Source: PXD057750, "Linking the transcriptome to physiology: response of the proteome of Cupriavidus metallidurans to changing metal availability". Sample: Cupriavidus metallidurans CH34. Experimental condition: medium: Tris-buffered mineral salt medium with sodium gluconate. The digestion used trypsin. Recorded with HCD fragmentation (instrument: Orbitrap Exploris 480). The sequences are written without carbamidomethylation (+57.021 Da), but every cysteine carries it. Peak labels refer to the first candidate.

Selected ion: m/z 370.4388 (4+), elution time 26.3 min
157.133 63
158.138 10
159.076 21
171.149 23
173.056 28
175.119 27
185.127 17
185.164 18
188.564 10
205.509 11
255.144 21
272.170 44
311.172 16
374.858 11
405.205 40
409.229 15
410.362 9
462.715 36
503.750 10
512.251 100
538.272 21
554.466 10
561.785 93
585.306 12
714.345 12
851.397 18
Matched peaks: int(AI-CO) at 157.133, int(AI-CO) M+1 at 158.138, b_2 at 173.056, y_1 at 175.119, int(AI) at 185.127, y_2-NH3 at 255.144, y_2 at 272.170, y_9+++ at 374.858, y_6++ at 405.205, y_3 at 409.229, y_7++ at 462.715, y_8++ at 512.251, y_4 at 538.272, y_9++ at 561.785
Call: GDAIVVDRDEHPR - 0.99
Modifications: none; Theoretical neutral mass: 1477.7274 Da; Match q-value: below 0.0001; Protein match: Beta-ketoadipyl-CoA thiolase (Rmet_3669, Q1LH35); Position in protein: 215-227; Species: Cupriavidus metallidurans; Neutral mass: 1477.726 Da; Order taken from the database: G1-D2, A3-I4, R8-D9